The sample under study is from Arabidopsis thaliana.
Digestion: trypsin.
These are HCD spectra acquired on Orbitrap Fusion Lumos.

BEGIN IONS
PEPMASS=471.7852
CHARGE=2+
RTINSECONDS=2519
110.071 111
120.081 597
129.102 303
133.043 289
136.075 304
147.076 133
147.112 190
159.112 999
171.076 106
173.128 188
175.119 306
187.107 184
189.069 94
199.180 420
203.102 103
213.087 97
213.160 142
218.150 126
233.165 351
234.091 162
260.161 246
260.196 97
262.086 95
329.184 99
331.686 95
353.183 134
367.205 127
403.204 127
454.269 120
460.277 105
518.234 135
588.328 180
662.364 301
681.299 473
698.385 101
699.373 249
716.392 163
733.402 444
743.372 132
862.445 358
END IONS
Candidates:
1. LLQQIEAK, very high
Modifications: none; Molecular formula: C42H75N11O13; Theoretical neutral mass: 941.5546 Da; Precursor error: +1.3 ppm; Intensity explained: 22%; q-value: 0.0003; Neutral mass: 941.556 Da
Peak identities:
m/z 129.102: y1-H2O
m/z 147.112: y1
m/z 199.180: a2
m/z 218.150: y2
m/z 329.184: y3-H2O
m/z 460.277: y4
m/z 588.328: y5
m/z 698.385: y6-H2O
m/z 699.373: y6-NH3
m/z 716.392: y6